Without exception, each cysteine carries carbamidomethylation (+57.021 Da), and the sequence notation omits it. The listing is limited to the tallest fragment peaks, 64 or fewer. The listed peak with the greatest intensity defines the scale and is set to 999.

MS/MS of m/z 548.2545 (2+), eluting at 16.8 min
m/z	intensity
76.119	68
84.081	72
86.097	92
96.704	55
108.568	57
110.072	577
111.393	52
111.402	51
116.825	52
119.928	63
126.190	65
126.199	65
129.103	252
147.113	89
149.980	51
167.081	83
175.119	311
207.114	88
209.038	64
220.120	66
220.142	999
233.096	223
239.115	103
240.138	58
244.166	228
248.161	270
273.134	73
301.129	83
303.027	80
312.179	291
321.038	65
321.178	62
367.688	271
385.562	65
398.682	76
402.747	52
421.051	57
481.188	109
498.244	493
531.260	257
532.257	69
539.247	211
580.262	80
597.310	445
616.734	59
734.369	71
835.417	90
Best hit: EMTHVGEHR (99%)
Chemical formula: C44H70N16O15S
Error: +1.6 ppm
Intensity explained: 44%
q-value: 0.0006
Neutral mass: 1094.494 Da
Ions assigned:
110.07: imm(H)
175.12: y1
233.10: a2
239.12: TH internal
312.18: y2
367.69: y6(2+)
481.19: b4-18
498.24: y4
539.25: parent-18(2+)
597.31: y5
734.37: y6
835.42: y7

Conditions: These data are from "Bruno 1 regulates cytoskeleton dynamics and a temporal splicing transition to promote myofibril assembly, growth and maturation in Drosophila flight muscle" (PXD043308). The sample comes from Drosophila melanogaster. The study examines how the CELF family RNA-binding protein Bruno 1 (Bru1) controls myofibril assembly, growth and maturation and a developmental splicing transition in Drosophila indirect flight muscle. Whole-proteome label-free mass spectrometry compared control (w1118) and bru1 mutant (bru1M2) flight muscle at 72 h after puparium formation and in 1-day adults, with 4 biological replicates per genotype, alongside mRNA-Seq. Sample details: material: flight muscle. Protease for the digest: trypsin. Fragment spectra were generated by HCD and measured on Q Exactive HF.